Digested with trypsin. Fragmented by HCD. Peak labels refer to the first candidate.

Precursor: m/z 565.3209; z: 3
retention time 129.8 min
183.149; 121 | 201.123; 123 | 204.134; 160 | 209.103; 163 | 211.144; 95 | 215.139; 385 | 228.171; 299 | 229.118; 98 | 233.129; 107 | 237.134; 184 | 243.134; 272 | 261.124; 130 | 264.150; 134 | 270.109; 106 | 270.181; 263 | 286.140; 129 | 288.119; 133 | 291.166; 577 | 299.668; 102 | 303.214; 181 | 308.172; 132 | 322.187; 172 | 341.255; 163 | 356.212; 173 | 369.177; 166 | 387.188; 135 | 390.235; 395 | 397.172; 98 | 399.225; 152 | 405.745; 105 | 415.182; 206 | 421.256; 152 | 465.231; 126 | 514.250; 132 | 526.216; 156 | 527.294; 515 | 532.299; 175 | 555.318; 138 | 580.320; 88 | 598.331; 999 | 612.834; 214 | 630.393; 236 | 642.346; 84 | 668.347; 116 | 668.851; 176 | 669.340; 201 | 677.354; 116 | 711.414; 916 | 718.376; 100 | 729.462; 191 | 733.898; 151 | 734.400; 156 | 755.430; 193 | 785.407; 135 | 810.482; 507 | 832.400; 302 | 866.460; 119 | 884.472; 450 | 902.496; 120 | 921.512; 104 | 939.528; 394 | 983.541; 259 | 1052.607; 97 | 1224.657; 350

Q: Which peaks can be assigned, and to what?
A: 598.331 y6 | 711.414 y7 | 291.166 y3 | 527.294 y5 | 810.482 y8 | 884.472 b8 | 390.235 y4 | 939.528 y9 | 215.139 internal LE-CO | 1224.657 y12 | 228.171 b2 | 243.134 internal LE | 983.541 b9 | 612.834 y12(2+) | 415.182 internal LEN[+0.9840]G | 755.430 b7 | 237.134 internal HV | 668.851 y13-H2O(2+) 13C | 532.299 y15(3+) | 356.212 y7(2+) | 322.187 internal LAH | 341.255 b3 | 209.103 internal AH | 204.134 y2 | 734.400 y14(2+) 13C | 399.225 internal GLEV | 421.256 internal VLAH | 733.898 y14(2+) | 555.318 y11(2+) | 264.150 y5(2+) | 308.172 internal AHV | 286.140 internal N[+0.9840]GL | 201.123 internal EV-CO | 866.460 b8-H2O | 668.347 y13-H2O(2+) | 677.354 y13(2+) | 405.745 y8(2+) | 921.512 y9-H2O | 299.668 y6(2+) | 229.118 internal EV | 1052.607 y10 | 211.144 b2-NH3 | 580.320 y6-H2O | 642.346 b6

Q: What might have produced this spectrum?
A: VKLEN[+0.9840]GLEVLAHVSGK
Certainty: very high, 99%